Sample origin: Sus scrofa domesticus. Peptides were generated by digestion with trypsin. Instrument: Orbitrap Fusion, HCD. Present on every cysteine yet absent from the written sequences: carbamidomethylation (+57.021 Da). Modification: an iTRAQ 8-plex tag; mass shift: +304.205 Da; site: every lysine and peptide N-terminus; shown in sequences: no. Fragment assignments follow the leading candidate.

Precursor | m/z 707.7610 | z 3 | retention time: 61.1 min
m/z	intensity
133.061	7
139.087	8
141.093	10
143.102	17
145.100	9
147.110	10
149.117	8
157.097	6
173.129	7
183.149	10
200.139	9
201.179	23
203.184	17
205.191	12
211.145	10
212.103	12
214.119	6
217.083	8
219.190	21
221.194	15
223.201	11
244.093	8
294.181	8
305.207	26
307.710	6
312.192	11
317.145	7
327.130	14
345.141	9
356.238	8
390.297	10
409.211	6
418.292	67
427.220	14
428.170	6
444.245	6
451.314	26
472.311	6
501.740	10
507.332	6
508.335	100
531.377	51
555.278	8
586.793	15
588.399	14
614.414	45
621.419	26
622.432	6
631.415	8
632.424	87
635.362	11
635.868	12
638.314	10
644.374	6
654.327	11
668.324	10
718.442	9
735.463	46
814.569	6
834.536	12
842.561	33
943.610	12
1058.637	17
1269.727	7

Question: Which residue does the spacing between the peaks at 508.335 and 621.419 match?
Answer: Subtraction gives 113.084, which matches the residue mass of leucine or isoleucine (L/I) (113.084).

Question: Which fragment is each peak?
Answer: [(508.335, "y2"), (632.424, "b3"), (418.292, "b1"), (531.377, "b2"), (735.463, "y4"), (614.414, "b3-H2O"), (842.561, "b5"), (621.419, "y3"), (451.314, "y1"), (1058.637, "b7"), (327.130, "int TDQ-H2O"), (834.536, "y5"), (943.610, "b6"), (312.192, "int LTP"), (183.149, "int PL-CO"), (390.297, "a1"), (211.145, "int PL"), (718.442, "y4-NH3"), (345.141, "int TDQ"), (244.093, "int DQ"), (217.083, "int TD"), (294.181, "int LTP-H2O"), (1269.727, "b9-H2O"), (214.119, "int VN"), (814.569, "a5")]

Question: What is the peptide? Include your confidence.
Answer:
  ILTPLTDQTVNLGK	very high, 99%